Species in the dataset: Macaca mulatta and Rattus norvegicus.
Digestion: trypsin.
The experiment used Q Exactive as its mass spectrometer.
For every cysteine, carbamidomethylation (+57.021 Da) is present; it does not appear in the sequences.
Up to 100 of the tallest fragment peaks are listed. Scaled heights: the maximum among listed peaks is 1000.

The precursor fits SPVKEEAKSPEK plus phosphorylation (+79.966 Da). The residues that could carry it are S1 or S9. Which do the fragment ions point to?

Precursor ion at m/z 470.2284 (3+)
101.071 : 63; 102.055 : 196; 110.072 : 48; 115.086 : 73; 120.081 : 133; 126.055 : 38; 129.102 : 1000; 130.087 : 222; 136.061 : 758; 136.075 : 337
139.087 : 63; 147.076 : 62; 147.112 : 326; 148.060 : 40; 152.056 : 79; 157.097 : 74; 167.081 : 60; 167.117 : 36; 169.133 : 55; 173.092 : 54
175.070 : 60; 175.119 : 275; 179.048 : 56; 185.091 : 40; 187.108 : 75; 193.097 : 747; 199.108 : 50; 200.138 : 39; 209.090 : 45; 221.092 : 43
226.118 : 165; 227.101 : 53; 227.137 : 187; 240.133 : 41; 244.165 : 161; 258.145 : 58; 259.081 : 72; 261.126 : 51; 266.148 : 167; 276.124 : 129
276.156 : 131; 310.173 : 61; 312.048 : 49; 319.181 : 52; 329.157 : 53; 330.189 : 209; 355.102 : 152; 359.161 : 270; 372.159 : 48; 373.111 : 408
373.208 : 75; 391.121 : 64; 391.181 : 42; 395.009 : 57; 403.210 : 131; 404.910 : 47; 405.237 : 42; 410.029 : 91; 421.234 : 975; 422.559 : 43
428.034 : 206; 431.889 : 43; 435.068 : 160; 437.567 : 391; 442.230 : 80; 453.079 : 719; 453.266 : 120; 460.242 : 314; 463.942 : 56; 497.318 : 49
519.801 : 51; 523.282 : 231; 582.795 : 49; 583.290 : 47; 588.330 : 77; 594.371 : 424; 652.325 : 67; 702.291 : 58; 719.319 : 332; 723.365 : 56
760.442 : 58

Ion(s) y6^2+ at 330.189, y4 at 460.242 and y5 at 588.330: match for S1, no match for S9. site: S1 | peptide: S[Phospho]PVKEEAKSPEK.

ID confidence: 0.99
Ions assigned:
102.055: imm. E
129.102: y1-H2O
130.087: y1-NH3
147.112: y1
167.081: b2-H3PO4
187.108: y3^2+
258.145: y2-H2O
266.148: b3-H3PO4
276.156: y2
330.189: y6^2+
373.208: y3
437.567: precursor-H3PO4^3+
442.230: y4-H2O
460.242: y4
523.282: y9^2+
582.795: b11-H3PO4^2+
588.330: y5
652.325: b6-H3PO4
723.365: b7-H3PO4